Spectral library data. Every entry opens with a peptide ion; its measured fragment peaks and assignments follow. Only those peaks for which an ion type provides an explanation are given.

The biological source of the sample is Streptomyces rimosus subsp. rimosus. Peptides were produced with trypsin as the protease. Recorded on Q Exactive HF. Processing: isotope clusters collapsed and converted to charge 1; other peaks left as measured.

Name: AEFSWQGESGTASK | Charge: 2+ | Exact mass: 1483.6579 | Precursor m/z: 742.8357
Peak m/z|abundance (%)|annotation
120.0815|100|Imm-F
129.1029|81|y1-18
147.1135|48|y1
159.0925|20|Imm-W
173.0930|35|a2
201.0879|63|b2
550.2892|31|y6
736.3513|81|y8
847.3774|43|y9-17
864.4093|25|y9
1050.4937|31|y10
1137.5308|21|y11
Assignment confidence: almost certain

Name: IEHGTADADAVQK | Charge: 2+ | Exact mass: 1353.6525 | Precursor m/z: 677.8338
Peak m/z|abundance (%)|annotation
101.0711|11|Imm-Q
110.0719|52|Imm-H
129.1027|23|y1-18
130.0866|9|y1-17
147.1134|29|y1
195.0874|18|int HG
215.1396|7|a2
228.1335|6|int VQ
257.1610|19|y2-18
258.1449|37|y2-17
275.1712|23|y2
362.1834|9|b3-18
380.1947|24|b3
445.2774|9|y4
455.6986|5|b9^2
482.2044|6|b10-18^2
538.2563|6|b5
631.3423|11|y6
668.8281|5|precursor-18^2
724.3257|6|b7
817.4119|6|y8
910.3868|15|b9
918.4480|7|y9
975.4722|42|y10
981.4334|22|b10
1052.5048|5|a11
1080.4982|11|b11
1094.5275|25|y11-18
1112.5354|100|y11
Assignment confidence: almost certain